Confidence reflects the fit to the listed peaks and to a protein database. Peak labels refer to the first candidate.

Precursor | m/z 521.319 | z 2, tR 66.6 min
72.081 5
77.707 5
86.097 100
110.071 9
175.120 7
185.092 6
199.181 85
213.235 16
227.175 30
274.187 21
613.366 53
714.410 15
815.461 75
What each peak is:
| m/z | ion |
|---|---|
| 175.120 | y1+ |
| 274.187 | y2+ |
| 613.366 | y5+ |
| 714.410 | y6+ |
| 815.461 | y7+ |
| 227.175 | b2+ |
| 199.181 | a2+ |
| 72.081 | imm. V |
| 86.097 | imm. L/I |
Rank 1: LLTTPLEVR
Confidence in the match: 99%
Mods: none
Share of listed intensity explained: 92%
Bonds covered: 5 of 8
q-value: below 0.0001

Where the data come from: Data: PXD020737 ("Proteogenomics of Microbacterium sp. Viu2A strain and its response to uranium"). Sample organism: Microbacterium sp. Sample conditions: strain: Viu2A. The digestion used trypsin. Source instrument: Q Exactive HF.